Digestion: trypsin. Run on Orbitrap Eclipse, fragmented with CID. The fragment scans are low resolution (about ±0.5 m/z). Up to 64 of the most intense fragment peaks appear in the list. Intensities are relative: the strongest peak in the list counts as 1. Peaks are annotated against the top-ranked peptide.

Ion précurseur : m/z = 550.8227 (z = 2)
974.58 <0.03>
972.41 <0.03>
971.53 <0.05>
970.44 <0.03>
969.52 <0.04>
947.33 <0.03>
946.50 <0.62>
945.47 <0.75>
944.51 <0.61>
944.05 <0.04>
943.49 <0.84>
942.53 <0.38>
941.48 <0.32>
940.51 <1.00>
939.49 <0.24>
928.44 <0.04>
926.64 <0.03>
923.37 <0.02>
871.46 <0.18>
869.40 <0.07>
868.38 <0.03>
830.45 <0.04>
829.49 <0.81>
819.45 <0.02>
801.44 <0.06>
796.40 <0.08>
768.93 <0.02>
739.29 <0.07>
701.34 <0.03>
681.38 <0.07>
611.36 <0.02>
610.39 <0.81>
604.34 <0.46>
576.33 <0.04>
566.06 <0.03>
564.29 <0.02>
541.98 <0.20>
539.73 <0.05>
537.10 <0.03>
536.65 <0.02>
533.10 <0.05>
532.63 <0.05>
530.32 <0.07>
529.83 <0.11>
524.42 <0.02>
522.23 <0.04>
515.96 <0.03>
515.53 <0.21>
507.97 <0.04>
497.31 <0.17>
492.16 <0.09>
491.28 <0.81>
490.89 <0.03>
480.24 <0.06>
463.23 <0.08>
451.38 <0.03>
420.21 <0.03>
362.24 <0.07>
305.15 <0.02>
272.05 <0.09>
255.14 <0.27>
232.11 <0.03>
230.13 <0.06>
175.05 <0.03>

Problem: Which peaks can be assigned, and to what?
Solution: y1 at 175.05, y2 at 272.05, y4 at 497.31, y5 at 610.39, b1 at 362.24, b2 at 491.28, b3 at 604.34, b4 at 701.34, b5 at 829.49, b6 at 926.64, y2-NH3 at 255.14, y4-NH3 at 480.24, a2 at 463.23, a3 at 576.33, a5 at 801.44, p-H2O²⁺ at 541.98, b2 M+1 at 492.16, y5 M+1 at 611.36, b5 M+1 at 830.45

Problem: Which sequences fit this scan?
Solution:
1) [TMTpro]-GELPQPR (0.99)